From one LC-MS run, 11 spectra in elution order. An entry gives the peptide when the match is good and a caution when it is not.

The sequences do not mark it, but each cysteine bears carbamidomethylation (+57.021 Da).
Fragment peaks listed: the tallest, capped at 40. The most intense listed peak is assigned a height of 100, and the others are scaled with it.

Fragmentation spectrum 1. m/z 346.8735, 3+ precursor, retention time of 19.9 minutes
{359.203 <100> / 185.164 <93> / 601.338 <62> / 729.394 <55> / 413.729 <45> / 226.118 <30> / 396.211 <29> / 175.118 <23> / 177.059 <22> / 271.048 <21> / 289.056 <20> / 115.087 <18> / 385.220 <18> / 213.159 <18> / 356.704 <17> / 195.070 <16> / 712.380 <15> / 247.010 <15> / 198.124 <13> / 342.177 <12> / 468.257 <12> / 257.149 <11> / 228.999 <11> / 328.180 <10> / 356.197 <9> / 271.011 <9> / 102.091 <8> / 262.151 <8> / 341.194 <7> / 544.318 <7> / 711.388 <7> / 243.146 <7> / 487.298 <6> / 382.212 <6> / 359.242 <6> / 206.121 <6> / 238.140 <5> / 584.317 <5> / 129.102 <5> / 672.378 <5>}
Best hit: IVPQK[+114.0429]PSR - confident
PTMs: a diglycine remnant of ubiquitin on K5 | Theoretical neutral mass: 1037.5982 Da | Error: +0.5 ppm | Intensity explained: 63% | Organism: Mus musculus | Stretches of unproven order: I1-V2
Fragment ions: 175.118 -> y1+ | 185.164 -> a2+ | 198.124 -> internal PQ-CO | 213.159 -> b2+ | 226.118 -> internal PQ | 262.151 -> y2+ | 341.194 -> parent-NH3+++ | 342.177 -> y3-NH3+ | 356.197 -> y5-H2O++ | 359.203 -> y3+ | 413.729 -> y6++ | 468.257 -> internal PQK[+114.0429] | 584.317 -> y4-NH3+ | 601.338 -> y4+ | 711.388 -> y5-H2O+ | 729.394 -> y5+

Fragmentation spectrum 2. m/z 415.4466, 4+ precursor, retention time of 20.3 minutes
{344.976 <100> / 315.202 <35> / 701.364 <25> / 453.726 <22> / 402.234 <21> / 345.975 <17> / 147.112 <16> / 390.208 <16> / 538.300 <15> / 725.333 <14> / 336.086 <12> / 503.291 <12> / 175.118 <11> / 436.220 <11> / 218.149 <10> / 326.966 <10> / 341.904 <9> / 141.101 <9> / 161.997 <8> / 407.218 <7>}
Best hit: DRK[+114.0429]SM[+15.9949]SVYCSPAK - fairly confident
PTMs: a diglycine remnant of ubiquitin on K3 and oxidation on M5 | Theoretical neutral mass: 1657.7552 Da | Error: +1.2 ppm | Intensity explained: 25% | Organism: Mus musculus | Stretches of unproven order: D1-V7, Y8-C9
Fragment ions: 147.112 -> y1+ | 218.149 -> y2+ | 315.202 -> y3+ | 402.234 -> y4+ | 725.333 -> y6+

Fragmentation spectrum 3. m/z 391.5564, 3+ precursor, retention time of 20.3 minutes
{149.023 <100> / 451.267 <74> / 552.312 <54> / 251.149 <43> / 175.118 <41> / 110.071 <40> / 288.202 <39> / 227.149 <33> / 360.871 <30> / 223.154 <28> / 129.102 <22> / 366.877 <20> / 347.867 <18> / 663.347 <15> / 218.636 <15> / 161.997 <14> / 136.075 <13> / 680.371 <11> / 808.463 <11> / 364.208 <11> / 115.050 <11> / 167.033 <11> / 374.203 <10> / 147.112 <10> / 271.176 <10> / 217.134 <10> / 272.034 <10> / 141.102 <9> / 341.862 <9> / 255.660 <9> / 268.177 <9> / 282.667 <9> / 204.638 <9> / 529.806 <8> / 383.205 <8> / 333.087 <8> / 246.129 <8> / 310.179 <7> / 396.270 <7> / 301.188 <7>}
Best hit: HLK[+114.0429]QTYIR - confident
PTMs: a diglycine remnant of ubiquitin on K3 | Theoretical neutral mass: 1171.6462 Da | Error: +1.0 ppm | Intensity explained: 45% | Organism: Mus musculus | Stretches of unproven order: H1-L2
Fragment ions: 110.071 -> immonium H | 136.075 -> immonium Y | 175.118 -> y1+ | 223.154 -> a2+ | 251.149 -> b2+ | 271.176 -> y2-NH3+ | 288.202 -> y2+ | 451.267 -> y3+ | 552.312 -> y4+ | 663.347 -> y5-NH3+ | 680.371 -> y5+

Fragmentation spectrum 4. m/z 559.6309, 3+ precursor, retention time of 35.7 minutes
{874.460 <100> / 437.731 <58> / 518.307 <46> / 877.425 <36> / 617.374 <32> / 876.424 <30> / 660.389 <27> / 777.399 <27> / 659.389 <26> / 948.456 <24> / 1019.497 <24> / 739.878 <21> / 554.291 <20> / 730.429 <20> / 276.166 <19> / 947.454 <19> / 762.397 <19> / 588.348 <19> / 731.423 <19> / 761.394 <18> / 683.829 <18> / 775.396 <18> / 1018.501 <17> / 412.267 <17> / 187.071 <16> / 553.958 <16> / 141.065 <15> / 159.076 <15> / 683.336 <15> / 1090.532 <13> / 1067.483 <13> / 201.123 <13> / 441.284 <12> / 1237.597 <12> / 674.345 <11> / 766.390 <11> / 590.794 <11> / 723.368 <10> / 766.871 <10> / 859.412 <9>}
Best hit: KAIGAFAAADSFDHKK - fairly confident
PTMs: none | Theoretical neutral mass: 1675.8682 Da | Error: +1.6 ppm | Intensity explained: 26% | Organism: Mus musculus | Stretches of unproven order: K1-A5, S11-D13, H14-K16
Fragment ions: 412.267 -> y3+ | 441.284 -> b5+ | 553.958 -> parent-NH3+++ | 554.291 -> parent-NH3+++ M+1 | 588.348 -> b6+ | 659.389 -> b7+ | 730.429 -> b8+ | 761.394 -> y6+ | 766.390 -> y15-NH3++ | 876.424 -> y7+ | 947.454 -> y8+ | 1018.501 -> y9+

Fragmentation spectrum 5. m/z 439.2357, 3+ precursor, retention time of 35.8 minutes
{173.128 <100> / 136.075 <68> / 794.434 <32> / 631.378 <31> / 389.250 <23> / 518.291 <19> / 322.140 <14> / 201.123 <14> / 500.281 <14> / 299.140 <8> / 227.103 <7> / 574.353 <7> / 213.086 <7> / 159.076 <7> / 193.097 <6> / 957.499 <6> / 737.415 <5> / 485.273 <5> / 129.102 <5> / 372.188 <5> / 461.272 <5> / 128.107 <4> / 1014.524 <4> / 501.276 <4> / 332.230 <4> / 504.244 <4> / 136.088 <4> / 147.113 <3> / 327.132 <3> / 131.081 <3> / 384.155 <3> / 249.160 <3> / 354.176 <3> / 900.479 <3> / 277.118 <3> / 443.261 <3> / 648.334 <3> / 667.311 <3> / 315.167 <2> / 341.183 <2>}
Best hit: SITGYYLEK[+114.0429]K - confident
PTMs: a diglycine remnant of ubiquitin on K9 | Theoretical neutral mass: 1314.6820 Da | Error: +2.5 ppm | Intensity explained: 85% | Organism: Mus musculus | Stretches of unproven order: S1-I2
Fragment ions: 129.102 -> y1-H2O+ | 131.081 -> internal TG-CO | 136.075 -> immonium Y | 147.113 -> y1+ | 159.076 -> internal TG | 173.128 -> a2+ | 201.123 -> b2+ | 299.140 -> internal YY-CO | 322.140 -> internal TGY | 327.132 -> internal YY | 341.183 -> b4-H2O+ | 354.176 -> internal EK[+114.0429]-H2O | 372.188 -> internal EK[+114.0429] | 384.155 -> internal GYY | 389.250 -> y2+ | 485.273 -> internal LEK[+114.0429] | 500.281 -> y3-H2O+ | 504.244 -> b5-H2O+ | 518.291 -> y3+ | 631.378 -> y4+ | 648.334 -> internal YLEK[+114.0429] | 667.311 -> b6-H2O+ | 794.434 -> y5+ | 957.499 -> y6+ | 1014.524 -> y7+

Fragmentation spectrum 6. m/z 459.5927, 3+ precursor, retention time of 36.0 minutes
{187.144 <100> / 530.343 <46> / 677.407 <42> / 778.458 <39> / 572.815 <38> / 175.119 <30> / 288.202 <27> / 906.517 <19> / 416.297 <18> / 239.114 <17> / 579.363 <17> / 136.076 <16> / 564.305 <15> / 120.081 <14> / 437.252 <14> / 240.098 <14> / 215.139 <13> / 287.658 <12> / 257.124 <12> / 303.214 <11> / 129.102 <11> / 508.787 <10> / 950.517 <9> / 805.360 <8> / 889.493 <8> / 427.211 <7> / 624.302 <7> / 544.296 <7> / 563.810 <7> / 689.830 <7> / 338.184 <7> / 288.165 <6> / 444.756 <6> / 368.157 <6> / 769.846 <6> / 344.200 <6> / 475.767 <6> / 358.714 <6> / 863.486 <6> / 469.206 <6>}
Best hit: TLQQQTFK[+114.0429]IR - confident
PTMs: a diglycine remnant of ubiquitin on K8 | Theoretical neutral mass: 1375.7572 Da | Error: -0.7 ppm | Intensity explained: 62% | Organism: Mus musculus | Stretches of unproven order: T1-L2
Fragment ions: 120.081 -> immonium F | 175.119 -> y1+ | 187.144 -> a2+ | 215.139 -> b2+ | 257.124 -> internal QQ | 288.202 -> y2+ | 444.756 -> y6-H2O++ | 508.787 -> y7-H2O++ | 530.343 -> y3+ | 572.815 -> y8-H2O++ | 677.407 -> y4+ | 778.458 -> y5+ | 889.493 -> y6-NH3+ | 906.517 -> y6+
Likely co-fragmented peptide: HTVVHLACMCHSFHYIKR, 5+, precursor 460.03. Ions: 239.114 -> b2+ | 303.214 -> y2+ | 338.184 -> b3+ | 416.297 -> y3+ | 437.252 -> b4+ | 579.363 -> y4+ | 863.486 -> y6+ | 950.517 -> y7+

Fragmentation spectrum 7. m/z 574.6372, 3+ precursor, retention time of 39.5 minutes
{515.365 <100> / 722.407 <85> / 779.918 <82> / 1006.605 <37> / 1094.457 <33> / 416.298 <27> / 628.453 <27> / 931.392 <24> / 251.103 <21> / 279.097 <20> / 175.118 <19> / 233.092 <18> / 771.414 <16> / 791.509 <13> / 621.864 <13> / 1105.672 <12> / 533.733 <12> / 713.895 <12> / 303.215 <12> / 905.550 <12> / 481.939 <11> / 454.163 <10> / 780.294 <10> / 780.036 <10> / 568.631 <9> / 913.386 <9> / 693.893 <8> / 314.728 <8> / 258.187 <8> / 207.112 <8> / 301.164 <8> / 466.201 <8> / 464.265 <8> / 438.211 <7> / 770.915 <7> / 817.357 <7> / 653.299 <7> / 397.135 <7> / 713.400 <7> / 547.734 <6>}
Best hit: YDGGSHVTNYIVLKR - confident
PTMs: none | Theoretical neutral mass: 1720.8897 Da | Error: +0.1 ppm | Intensity explained: 86% | Organism: Mus musculus | Stretches of unproven order: G4-S5
Fragment ions: 175.118 -> y1+ | 251.103 -> a2+ | 258.187 -> y4++ | 279.097 -> b2+ | 303.215 -> y2+ | 314.728 -> y5++ | 416.298 -> y3+ | 466.201 -> b9++ | 481.939 -> y13+++ | 515.365 -> y4+ | 547.734 -> b10++ | 568.631 -> parent-H2O+++ | 621.864 -> y10++ | 628.453 -> y5+ | 693.893 -> y12++ | 713.400 -> y13-H2O++ | 713.895 -> y13-NH3++ | 722.407 -> y13++ | 770.915 -> y14-H2O++ | 771.414 -> y14-NH3++ | 779.918 -> y14++ | 791.509 -> y6+ | 817.357 -> b8+ | 905.550 -> y7+ | 913.386 -> b9-H2O+ | 931.392 -> b9+ | 1006.605 -> y8+ | 1094.457 -> b10+ | 1105.672 -> y9+

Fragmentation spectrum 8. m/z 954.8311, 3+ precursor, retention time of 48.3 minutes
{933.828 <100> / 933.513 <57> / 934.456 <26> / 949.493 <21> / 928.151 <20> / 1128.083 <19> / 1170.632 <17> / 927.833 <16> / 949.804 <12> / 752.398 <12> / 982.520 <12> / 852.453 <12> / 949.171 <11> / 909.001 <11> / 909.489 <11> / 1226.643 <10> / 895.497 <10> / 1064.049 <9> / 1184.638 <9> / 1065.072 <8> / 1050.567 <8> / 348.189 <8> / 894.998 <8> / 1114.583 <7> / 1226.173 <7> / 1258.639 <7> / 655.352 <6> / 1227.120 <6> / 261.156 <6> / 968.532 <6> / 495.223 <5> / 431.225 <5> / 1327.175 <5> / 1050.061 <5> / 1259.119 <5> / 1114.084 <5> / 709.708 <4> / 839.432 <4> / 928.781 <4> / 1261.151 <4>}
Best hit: SRVTFQLKAERSYHIFYQIM[+15.9949]SNK - fairly confident
PTMs: oxidation on M20 | Theoretical neutral mass: 2861.4647 Da | Error: +2.4 ppm | Intensity explained: 21% | Stretches of unproven order: S1-H14, N22-K23
Fragment ions: 261.156 -> y2+ | 348.189 -> y3+ | 431.225 -> y4-CH4SO+ | 495.223 -> y4+ | 852.453 -> b14++ | 909.001 -> b15++ | 949.171 -> parent-NH3+++ | 982.520 -> b16++ | 1064.049 -> b17++ | 1128.083 -> b18++ | 1184.638 -> b19++

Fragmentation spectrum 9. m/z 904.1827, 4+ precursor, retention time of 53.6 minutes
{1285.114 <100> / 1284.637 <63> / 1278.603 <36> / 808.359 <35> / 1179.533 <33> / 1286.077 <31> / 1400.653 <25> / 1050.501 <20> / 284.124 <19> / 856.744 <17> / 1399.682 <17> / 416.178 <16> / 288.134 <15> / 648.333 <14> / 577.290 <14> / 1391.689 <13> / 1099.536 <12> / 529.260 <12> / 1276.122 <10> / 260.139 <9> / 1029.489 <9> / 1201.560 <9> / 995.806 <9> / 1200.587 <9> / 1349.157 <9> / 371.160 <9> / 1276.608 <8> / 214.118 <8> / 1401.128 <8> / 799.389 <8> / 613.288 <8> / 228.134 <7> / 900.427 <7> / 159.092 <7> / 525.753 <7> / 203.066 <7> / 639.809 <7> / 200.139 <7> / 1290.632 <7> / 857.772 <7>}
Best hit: DSVNLTWTEPASDGGSKVTNYIVEK[+114.0429]CATTAER - fairly confident
PTMs: a diglycine remnant of ubiquitin on K25 | Theoretical neutral mass: 3612.7002 Da | Error: +0.4 ppm | Intensity explained: 66% | Organism: Mus musculus | Stretches of unproven order: D1-S2, V3-N4, T6-W7, P10-A11, S12-D13, G14-Y21, T28-R32
Fragment ions: 159.092 -> immonium W | 200.139 -> internal NL-CO | 203.066 -> b2+ | 214.118 -> internal VN | 228.134 -> internal NL | 260.139 -> internal TW-CO | 284.124 -> b3-H2O+ | 288.134 -> internal TW | 416.178 -> b4+ | 525.753 -> y8++ | 529.260 -> b5+ | 577.290 -> y5+ | 613.288 -> b6-NH3+ | 639.809 -> y10++ | 648.333 -> y6+ | 808.359 -> y7+ | 856.744 -> y23+++ | 900.427 -> b8-NH3+ | 1050.501 -> y8+ | 1099.536 -> y19++ | 1179.533 -> y9+ | 1200.587 -> y21++ | 1276.122 -> y23-NH3++ | 1278.603 -> y10+ | 1284.637 -> y23++ | 1349.157 -> y24++ | 1391.689 -> y11+ | 1399.682 -> y25++

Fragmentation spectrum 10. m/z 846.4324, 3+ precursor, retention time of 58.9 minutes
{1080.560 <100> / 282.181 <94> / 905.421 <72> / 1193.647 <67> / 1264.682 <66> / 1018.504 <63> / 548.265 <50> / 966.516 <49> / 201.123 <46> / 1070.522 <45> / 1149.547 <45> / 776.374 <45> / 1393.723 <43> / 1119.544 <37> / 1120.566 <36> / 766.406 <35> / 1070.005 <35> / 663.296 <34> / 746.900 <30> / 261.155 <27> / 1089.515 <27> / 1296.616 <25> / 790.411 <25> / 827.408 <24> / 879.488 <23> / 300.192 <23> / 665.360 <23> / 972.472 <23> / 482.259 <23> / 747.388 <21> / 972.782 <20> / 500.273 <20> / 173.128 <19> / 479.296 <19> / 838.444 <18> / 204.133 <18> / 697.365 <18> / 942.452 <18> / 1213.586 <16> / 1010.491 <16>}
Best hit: LSVVDQEKVDKFMIELDGTENK - confident
PTMs: none | Theoretical neutral mass: 2536.2731 Da | Error: +0.9 ppm | Intensity explained: 43% | Organism: Mus musculus | Stretches of unproven order: L1-S2, D5-K11, G18-E20, N21-K22
Fragment ions: 173.128 -> a2+ | 201.123 -> b2+ | 261.155 -> y2+ | 282.181 -> b3-H2O+ | 300.192 -> b3+ | 548.265 -> y5+ | 663.296 -> y6+ | 776.374 -> y7+ | 905.421 -> y8+ | 1018.504 -> y9+ | 1070.005 -> y18++ | 1119.544 -> y19++ | 1149.547 -> y10+ | 1296.616 -> y11+
Likely co-fragmented peptide: LSVEALNSLTGEFKGK, 2+, precursor 846.96. Ions: 204.133 -> y2+ | 479.296 -> y4+ | 500.273 -> b5+ | 665.360 -> y6+ | 766.406 -> y7+ | 879.488 -> y8+ | 1080.560 -> y10+ | 1193.647 -> y11+ | 1264.682 -> y12+ | 1393.723 -> y13+

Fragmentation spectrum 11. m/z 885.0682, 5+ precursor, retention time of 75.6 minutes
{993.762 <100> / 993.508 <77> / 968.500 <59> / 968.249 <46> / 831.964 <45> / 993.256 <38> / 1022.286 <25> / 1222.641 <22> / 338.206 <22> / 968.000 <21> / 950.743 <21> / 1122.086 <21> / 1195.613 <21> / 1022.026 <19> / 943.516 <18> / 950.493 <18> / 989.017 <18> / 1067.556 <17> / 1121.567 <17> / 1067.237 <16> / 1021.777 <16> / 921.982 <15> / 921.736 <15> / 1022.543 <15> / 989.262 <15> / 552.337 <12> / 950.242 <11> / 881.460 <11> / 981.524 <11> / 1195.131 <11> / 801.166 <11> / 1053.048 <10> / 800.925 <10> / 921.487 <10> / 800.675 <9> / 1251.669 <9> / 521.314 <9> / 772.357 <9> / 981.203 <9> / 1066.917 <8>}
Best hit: [-17.0265]-QLLLTADDRVNPCIGGVILFHETLYEKADDGRPFPQVIK - tentative
Fragment ions: 338.206 -> b3+ | 521.314 -> y9++ | 552.337 -> b5+ | 881.460 -> parent-H2O^5 | 981.524 -> y26+++ | 989.017 -> y17++ | 1067.237 -> y28+++ | 1122.086 -> y19++ | 1195.613 -> y20++ | 1222.641 -> b11+

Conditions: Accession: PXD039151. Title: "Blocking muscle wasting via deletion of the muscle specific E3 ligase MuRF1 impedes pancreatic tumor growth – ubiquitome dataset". The specimen is from Mus musculus. Sample conditions: material: tibialis anterior muscle (pooled); extract: diGly (K-ε-GG) ubiquitin remnant peptide enrichment. The digestion used trypsin. Instrument: Orbitrap Fusion Lumos (fragmentation by HCD).